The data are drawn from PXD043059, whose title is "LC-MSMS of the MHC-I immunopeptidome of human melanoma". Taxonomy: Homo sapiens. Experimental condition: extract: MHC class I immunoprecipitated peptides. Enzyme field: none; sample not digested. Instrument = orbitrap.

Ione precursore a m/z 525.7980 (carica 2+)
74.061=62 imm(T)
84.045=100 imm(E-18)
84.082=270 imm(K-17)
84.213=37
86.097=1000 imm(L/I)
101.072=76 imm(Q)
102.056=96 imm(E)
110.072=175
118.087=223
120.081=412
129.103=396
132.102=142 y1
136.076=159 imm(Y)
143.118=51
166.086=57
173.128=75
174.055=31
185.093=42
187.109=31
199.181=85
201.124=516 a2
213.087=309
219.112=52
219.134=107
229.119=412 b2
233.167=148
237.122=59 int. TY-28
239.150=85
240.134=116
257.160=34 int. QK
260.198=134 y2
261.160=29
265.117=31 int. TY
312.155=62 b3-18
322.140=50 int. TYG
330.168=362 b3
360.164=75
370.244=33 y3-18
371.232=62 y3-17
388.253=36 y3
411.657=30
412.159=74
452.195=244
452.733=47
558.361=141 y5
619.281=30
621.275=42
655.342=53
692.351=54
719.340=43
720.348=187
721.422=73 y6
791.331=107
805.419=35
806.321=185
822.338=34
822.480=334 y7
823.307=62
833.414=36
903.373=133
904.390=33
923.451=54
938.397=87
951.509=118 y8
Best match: VETYGLQKI, probability 0.99
Modified residues: none | Chemical formula: C48H79N11O15 | Backbone bonds with an ion: 7 of 8 | Protein match: Clustered mitochondria protein homolog (CLUH, O75153) | Protein positions: 919-927